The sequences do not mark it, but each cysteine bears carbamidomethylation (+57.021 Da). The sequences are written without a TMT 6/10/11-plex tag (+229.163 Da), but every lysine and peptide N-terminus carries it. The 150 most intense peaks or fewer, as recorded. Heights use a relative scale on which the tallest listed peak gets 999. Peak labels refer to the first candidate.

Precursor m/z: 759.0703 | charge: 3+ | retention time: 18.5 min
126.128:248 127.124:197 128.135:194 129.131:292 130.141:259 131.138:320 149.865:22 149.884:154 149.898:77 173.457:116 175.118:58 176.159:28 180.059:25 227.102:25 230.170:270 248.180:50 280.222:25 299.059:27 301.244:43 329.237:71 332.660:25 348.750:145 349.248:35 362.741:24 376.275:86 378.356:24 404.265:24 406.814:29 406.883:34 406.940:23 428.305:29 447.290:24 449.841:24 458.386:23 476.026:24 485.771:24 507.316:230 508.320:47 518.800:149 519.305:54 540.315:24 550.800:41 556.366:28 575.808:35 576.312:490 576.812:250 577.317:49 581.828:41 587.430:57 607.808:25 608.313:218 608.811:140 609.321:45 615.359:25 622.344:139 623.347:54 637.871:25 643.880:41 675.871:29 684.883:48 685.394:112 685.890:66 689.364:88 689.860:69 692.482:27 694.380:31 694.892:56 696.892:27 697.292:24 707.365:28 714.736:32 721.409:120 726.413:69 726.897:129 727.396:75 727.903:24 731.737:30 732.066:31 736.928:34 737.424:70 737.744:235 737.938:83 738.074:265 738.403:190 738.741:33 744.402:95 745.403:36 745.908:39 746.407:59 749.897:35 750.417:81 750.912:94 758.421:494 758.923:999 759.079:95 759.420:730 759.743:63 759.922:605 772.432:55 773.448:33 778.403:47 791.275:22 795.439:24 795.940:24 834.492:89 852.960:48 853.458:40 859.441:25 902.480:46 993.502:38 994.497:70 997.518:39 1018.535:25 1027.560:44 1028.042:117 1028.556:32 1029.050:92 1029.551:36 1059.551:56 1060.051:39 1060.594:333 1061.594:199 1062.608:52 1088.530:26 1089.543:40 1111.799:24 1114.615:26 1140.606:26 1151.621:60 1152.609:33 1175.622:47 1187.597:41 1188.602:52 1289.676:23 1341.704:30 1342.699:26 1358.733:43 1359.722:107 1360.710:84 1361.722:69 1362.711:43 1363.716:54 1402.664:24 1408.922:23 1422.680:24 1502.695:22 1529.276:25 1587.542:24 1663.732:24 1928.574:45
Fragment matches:
reporter 126.128
reporter 127.124
reporter 128.135
reporter 129.131
reporter 130.141
reporter 131.138
tag ion 230.170
b2 2+ 362.741
y1 376.275
y2 507.316
y2 13C 508.320
b5 2+ 550.800
b1 587.430
b6 2+ 608.313
b6 2+ 13C 608.811
y3 622.344
y3 13C 623.347
y4 721.409
p-CH4SO 3+ 737.744
p-CH4SO 3+ 13C 738.074
p-CH4SO 3+ 13C2 738.403
p-CH4SO 3+ 13C3 738.741
y5 834.492
y7 1060.594
y7 13C 1061.594
b6-CH4SO 1151.621
y8 1175.622
Assignment: KHM[Oxidation]NDDPELVDMK (confidence 0.99)
Modifications: oxidation on M3 | Chemical formula: C89[13C]12H166N21[15N]3O30S2 | Monoisotopic mass: 2274.1957 Da | Precursor error: -2.9 ppm | Residues whose order the peaks leave open: M3-D5, P7-E8

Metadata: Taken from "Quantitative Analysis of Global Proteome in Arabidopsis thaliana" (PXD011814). The sample originates from Arabidopsis thaliana. Experimental condition: material: seedling. enzyme=trypsin. Mass spectrometer Q Exactive, fragmentation HCD.